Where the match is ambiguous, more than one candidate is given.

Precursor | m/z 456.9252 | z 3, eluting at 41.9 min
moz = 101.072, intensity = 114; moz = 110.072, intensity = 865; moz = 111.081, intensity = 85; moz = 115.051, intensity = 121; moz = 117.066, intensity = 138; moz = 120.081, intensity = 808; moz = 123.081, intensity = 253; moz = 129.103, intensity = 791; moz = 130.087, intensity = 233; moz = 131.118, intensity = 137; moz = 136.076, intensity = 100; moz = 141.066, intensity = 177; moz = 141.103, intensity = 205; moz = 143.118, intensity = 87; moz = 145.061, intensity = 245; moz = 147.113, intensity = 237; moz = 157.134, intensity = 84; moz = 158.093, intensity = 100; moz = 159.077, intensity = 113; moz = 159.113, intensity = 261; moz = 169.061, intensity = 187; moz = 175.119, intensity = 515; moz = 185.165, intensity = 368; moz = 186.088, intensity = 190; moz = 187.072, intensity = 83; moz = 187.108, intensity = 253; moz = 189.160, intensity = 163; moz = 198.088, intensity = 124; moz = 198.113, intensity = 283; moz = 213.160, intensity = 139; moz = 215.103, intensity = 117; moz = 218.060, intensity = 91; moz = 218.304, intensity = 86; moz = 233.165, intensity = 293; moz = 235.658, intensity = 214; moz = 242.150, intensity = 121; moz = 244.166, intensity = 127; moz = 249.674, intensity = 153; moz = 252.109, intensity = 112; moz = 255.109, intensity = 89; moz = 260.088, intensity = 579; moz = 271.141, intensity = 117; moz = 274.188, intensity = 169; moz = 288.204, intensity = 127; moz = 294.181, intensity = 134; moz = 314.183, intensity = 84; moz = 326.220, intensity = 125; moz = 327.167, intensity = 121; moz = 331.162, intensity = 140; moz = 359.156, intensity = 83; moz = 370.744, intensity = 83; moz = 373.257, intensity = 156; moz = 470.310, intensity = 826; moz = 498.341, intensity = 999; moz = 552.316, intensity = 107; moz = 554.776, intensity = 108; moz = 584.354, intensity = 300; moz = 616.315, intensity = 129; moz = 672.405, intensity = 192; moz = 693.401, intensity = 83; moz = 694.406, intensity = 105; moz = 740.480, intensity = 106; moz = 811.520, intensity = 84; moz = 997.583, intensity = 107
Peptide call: SGDVLAK(gg)NPVVR
How sure: secure, 99%
Lower-ranked matches: -
Modifications: a diglycine remnant of ubiquitin on K7
Precursor mass error: +1.2 ppm
Matched intensity: 25%
Cleavages seen: 8 of 11
Protein match: Proline-rich protein 5 (PRR5, P85299)
Neutral mass: 1367.754 Da
Order not shown by the fragments: S1-G2, L5-K7
Fragment ions:
moz = 101.072, intensity = 114, ann = ?; moz = 110.072, intensity = 865, ann = ?; moz = 111.081, intensity = 85, ann = ?; moz = 115.051, intensity = 121, ann = ?; moz = 117.066, intensity = 138, ann = a2; moz = 120.081, intensity = 808, ann = ?; moz = 123.081, intensity = 253, ann = ?; moz = 129.103, intensity = 791, ann = ?; moz = 130.087, intensity = 233, ann = ?; moz = 131.118, intensity = 137, ann = ?; moz = 136.076, intensity = 100, ann = ?; moz = 141.066, intensity = 177, ann = ?; moz = 141.103, intensity = 205, ann = ?; moz = 143.118, intensity = 87, ann = ?; moz = 145.061, intensity = 245, ann = b2; moz = 147.113, intensity = 237, ann = ?; moz = 157.134, intensity = 84, ann = ?; moz = 158.093, intensity = 100, ann = y1-NH3; moz = 159.077, intensity = 113, ann = ?; moz = 159.113, intensity = 261, ann = ?; moz = 169.061, intensity = 187, ann = ?; moz = 175.119, intensity = 515, ann = y1; moz = 185.165, intensity = 368, ann = ?; moz = 186.088, intensity = 190, ann = ?; moz = 187.072, intensity = 83, ann = ?; moz = 187.108, intensity = 253, ann = ?; moz = 189.160, intensity = 163, ann = ?; moz = 198.088, intensity = 124, ann = ?; moz = 198.113, intensity = 283, ann = ?; moz = 213.160, intensity = 139, ann = ?; moz = 215.103, intensity = 117, ann = ?; moz = 218.060, intensity = 91, ann = ?; moz = 218.304, intensity = 86, ann = ?; moz = 233.165, intensity = 293, ann = ?; moz = 235.658, intensity = 214, ann = y4++; moz = 242.150, intensity = 121, ann = ?; moz = 244.166, intensity = 127, ann = ?; moz = 249.674, intensity = 153, ann = ?; moz = 252.109, intensity = 112, ann = ?; moz = 255.109, intensity = 89, ann = ?; moz = 260.088, intensity = 579, ann = b3; moz = 271.141, intensity = 117, ann = ?; moz = 274.188, intensity = 169, ann = y2; moz = 288.204, intensity = 127, ann = ?; moz = 294.181, intensity = 134, ann = ?; moz = 314.183, intensity = 84, ann = ?; moz = 326.220, intensity = 125, ann = ?; moz = 327.167, intensity = 121, ann = ?; moz = 331.162, intensity = 140, ann = a4; moz = 359.156, intensity = 83, ann = b4; moz = 370.744, intensity = 83, ann = ?; moz = 373.257, intensity = 156, ann = y3; moz = 470.310, intensity = 826, ann = y4; moz = 498.341, intensity = 999, ann = ?; moz = 552.316, intensity = 107, ann = ?; moz = 554.776, intensity = 108, ann = ?; moz = 584.354, intensity = 300, ann = y5; moz = 616.315, intensity = 129, ann = ?; moz = 672.405, intensity = 192, ann = ?; moz = 693.401, intensity = 83, ann = ?; moz = 694.406, intensity = 105, ann = ?; moz = 740.480, intensity = 106, ann = ?; moz = 811.520, intensity = 84, ann = ?; moz = 997.583, intensity = 107, ann = ?

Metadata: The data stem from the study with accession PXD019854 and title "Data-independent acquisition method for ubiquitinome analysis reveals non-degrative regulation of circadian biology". The sample was taken from Homo sapiens. Proteolysis: trypsin. Spectra from Q Exactive, fragmentation method HCD.